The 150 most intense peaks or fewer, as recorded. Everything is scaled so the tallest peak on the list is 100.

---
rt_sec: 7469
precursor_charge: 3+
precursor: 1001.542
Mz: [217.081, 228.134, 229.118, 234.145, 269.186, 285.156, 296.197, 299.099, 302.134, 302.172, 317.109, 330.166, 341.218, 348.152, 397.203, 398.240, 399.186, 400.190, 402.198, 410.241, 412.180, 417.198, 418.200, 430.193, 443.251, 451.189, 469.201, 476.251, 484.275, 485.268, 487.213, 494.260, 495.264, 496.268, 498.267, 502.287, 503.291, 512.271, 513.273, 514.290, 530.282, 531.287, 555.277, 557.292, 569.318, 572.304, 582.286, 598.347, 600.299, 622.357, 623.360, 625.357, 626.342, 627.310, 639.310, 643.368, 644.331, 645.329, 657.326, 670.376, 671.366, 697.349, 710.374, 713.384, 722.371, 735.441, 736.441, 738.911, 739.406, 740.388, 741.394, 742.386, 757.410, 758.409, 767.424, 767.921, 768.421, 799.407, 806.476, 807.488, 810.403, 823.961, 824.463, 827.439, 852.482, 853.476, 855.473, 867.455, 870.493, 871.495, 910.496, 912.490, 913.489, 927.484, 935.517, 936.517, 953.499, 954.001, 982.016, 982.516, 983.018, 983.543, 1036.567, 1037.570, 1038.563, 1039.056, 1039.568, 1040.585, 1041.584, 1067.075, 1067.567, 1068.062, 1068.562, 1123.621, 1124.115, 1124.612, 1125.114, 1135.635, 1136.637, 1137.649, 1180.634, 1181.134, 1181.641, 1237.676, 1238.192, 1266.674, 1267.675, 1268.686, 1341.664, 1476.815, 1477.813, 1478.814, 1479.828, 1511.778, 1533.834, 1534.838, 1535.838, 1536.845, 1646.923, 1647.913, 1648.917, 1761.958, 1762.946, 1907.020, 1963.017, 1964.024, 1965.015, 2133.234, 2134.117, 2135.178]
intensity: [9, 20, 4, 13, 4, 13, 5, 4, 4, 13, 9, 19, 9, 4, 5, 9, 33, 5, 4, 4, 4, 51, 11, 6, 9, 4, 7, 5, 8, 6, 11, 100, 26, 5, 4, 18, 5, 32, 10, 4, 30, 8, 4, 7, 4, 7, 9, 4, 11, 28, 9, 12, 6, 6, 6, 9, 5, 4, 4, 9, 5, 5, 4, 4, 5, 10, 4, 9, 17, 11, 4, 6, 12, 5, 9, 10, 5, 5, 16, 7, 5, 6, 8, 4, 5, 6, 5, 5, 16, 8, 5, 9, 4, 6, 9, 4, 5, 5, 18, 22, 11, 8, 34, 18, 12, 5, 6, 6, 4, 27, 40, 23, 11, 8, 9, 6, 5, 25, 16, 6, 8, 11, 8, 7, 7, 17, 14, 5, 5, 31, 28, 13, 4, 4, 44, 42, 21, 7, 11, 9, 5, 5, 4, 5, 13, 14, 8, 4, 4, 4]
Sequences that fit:
1. SITDIINIGIGGSDLGPLMVTEALKPYSK	99%
Calculated mass: 3001.6046 Da
Matched intensity: 80%
Bonds covered: 22 of 28
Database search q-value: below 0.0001
Neutral mass: 3001.604 Da
Order not shown by the fragments: S1-T3, G9-I10, G12-S13, P17-L18, S28-K29
Interpreted peaks: 234.145: y(2), 397.203: y(3), 494.260: y(4), 622.357: y(5), 735.441: y(6), 806.476: y(7), 935.517: y(8), 1036.567: y(9), 1135.635: y(10), 1266.674: y(11), 1476.815: y(13), 738.911: y(13)(2+), 1533.834: y(14), 767.424: y(14)(2+), 1646.923: y(15), 823.961: y(15)(2+), 1761.958: y(16), 953.499: y(18)(2+), 1963.017: y(19), 982.016: y(19)(2+), 1067.075: y(21)(2+), 1123.621: y(22)(2+), 1180.634: y(23)(2+), 302.172: b(3), 417.198: b(4), 530.282: b(5), 643.368: b(6), 757.410: b(7), 870.493: b(8), 476.251: y(4)-H2O, 399.186: b(4)-H2O, 512.271: b(5)-H2O, 625.357: b(6)-H2O, 739.406: b(7)-H2O, 740.388: b(7)-NH3, 852.482: b(8)-H2O, 853.476: b(8)-NH3, 910.496: b(9)-NH3, 502.287: a(5), 217.081: internal TD, 228.134: internal IN, 229.118: internal DI, 285.156: internal NIG, 302.134: internal TEA, 317.109: internal GGSD, 330.166: internal ITD, 341.218: internal IIN, 398.240: internal INIG, 443.251: internal ITDI, 400.190: b(4)-H2O 13C, 418.200: b(4) 13C, 495.264: y(4) 13C, 496.268: y(4) 13C2, 503.291: a(5) 13C, 513.273: b(5)-H2O 13C, 531.287: b(5) 13C, 623.360: y(5) 13C, 736.441: y(6) 13C, 741.394: b(7)-NH3 13C, 758.409: b(7) 13C, 767.921: y(14)(2+) 13C, 768.421: y(14)(2+) 13C2, 824.463: y(15)(2+) 13C, 871.495: b(8) 13C, 936.517: y(8) 13C, 954.001: y(18)(2+) 13C, 982.516: y(19)(2+) 13C, 983.018: y(19)(2+) 13C2, 1037.570: y(9) 13C, 1067.567: y(21)(2+) 13C, 1068.062: y(21)(2+) 13C2, 1068.562: y(21)(2+) 13C3, 1124.115: y(22)(2+) 13C, 1124.612: y(22)(2+) 13C2, 1125.114: y(22)(2+) 13C3, 1136.637: y(10) 13C, 1137.649: y(10) 13C2, 1181.134: y(23)(2+) 13C, 1181.641: y(23)(2+) 13C2, 1267.675: y(11) 13C, 1268.686: y(11) 13C2, 1477.813: y(13) 13C, 1478.814: y(13) 13C2, 1479.828: y(13) 13C3, 1534.838: y(14) 13C, 1535.838: y(14) 13C2, 1536.845: y(14) 13C3, 1647.913: y(15) 13C, 1648.917: y(15) 13C2, 1964.024: y(19) 13C, 1965.015: y(19) 13C2

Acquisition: The sample comes from Mus musculus. Digestion: trypsin. Data were collected with HCD fragmentation on Orbitrap Exploris 480.